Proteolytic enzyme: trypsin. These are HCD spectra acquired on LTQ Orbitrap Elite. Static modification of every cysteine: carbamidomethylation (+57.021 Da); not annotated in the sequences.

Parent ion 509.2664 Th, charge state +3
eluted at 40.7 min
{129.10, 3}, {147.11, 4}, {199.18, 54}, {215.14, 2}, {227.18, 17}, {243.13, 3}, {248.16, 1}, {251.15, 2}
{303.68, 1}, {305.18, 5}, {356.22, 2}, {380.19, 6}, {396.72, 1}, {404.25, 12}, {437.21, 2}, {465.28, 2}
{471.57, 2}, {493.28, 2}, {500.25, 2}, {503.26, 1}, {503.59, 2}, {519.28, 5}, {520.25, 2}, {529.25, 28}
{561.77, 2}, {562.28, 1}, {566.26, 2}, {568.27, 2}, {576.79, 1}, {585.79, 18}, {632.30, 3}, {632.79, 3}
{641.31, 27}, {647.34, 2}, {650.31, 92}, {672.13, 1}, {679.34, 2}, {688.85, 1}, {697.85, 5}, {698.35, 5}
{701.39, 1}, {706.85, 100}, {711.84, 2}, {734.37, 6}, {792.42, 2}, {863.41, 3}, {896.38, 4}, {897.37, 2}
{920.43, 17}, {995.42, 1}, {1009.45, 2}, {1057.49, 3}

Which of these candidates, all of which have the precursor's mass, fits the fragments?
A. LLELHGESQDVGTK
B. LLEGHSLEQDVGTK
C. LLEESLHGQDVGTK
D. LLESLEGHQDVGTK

Answer: A
Match counts for b and y ions: 20 for A, 12 for B, 12 for C and 12 for D.

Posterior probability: 0.99
Labelled peaks: 129.10 = y1-H2O+, 147.11 = y1+, 199.18 = a2+, 215.14 = int. LE-CO, 227.18 = b2+, 243.13 = int. LE, 248.16 = y2+, 251.15 = int. LH, 303.68 = b5++, 305.18 = y3+, 356.22 = b3+, 380.19 = int. ELH, 396.72 = b7++, 404.25 = y4+, 437.21 = int. ELHG, 471.57 = y13+++, 493.28 = int. LELH, 503.26 = parent-H2O+++, 503.59 = parent-NH3+++, 519.28 = y5+, 520.25 = y10-H2O++, 529.25 = y10++, 561.77 = b10++, 576.79 = y11-H2O++, 585.79 = y11++, 641.31 = y12-H2O++, 647.34 = y6+, 650.31 = y12++, 697.85 = y13-H2O++, 698.35 = y13-H2O++ iso1, 706.85 = y13++, 734.37 = y7+, 792.42 = b7+, 863.41 = y8+, 920.43 = y9+, 1057.49 = y10+